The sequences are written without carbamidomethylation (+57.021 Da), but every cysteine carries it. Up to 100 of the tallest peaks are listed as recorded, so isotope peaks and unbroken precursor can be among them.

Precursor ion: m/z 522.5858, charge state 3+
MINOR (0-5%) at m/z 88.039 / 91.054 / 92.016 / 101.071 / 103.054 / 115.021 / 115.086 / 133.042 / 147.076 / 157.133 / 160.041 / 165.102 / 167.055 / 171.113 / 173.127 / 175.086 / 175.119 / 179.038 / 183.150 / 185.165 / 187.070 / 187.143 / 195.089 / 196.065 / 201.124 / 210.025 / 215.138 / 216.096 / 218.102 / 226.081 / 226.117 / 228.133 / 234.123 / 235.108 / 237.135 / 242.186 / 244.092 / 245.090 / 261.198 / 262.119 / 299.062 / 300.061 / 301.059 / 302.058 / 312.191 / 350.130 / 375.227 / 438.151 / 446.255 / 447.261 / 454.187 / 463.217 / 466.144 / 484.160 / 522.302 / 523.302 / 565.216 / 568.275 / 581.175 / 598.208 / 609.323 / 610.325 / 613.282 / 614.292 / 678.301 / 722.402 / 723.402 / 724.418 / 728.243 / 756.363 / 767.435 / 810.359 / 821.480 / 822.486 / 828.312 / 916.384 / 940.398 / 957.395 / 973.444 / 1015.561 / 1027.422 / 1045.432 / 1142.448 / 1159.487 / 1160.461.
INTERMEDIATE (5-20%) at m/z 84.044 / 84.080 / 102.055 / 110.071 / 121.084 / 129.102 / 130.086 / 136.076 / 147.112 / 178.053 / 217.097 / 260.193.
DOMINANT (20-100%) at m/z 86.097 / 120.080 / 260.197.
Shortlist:
1) FNECGHVLYADIK	confident
PTMs: only the fixed ones
Share of listed intensity explained: 73%
Bonds covered: 9 of 12
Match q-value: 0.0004
Protein: Heterogeneous nuclear ribonucleoprotein M (Hnrnpm, Q9D0E1)
Order not fixed by the main ion series: F1-N2, E3-C4, G5-H6
Assignments:
84.044: E-H2O immonium
84.080: K-NH3 immonium
86.097: L/I immonium
88.039: D immonium
102.055: E immonium
110.071: H immonium
120.080: F immonium
121.084: F immonium 13C
129.102: y1-H2O+
130.086: y1-NH3+
133.042: C(cam) immonium
136.076: Y immonium
147.112: y1+
187.070: AD internal
195.089: GH internal
216.096: NE-CO internal
226.081: NE-H2O internal
234.123: a2+
235.108: YA internal
237.135: HV internal
242.186: y2-H2O+
244.092: NE internal
245.090: b2-NH3+
260.197: y2+
261.198: y2+ 13C
262.119: b2+
375.227: y3+
446.255: y4+
447.261: VLYA internal
454.187: CGHV internal
463.217: LYAD internal
484.160: ECGH internal
609.323: y5+
610.325: y5+ 13C
722.402: y6+
723.402: y6+ 13C
728.243: b6-NH3+
821.480: y7+
822.486: y7+ 13C
940.398: b8-NH3+
1015.561: y9+

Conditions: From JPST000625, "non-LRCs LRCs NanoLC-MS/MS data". The sample comes from Mus musculus. Sample conditions: material: neural progenitor cells (CD133+CD24–), lateral ganglionic eminence; genotype: Tet-on H2B-GFP transgenic; treatment: doxycycline pulse at E9.5; time: embryonic day 17.5. Digestion enzyme: trypsin. Measured on Q Exactive.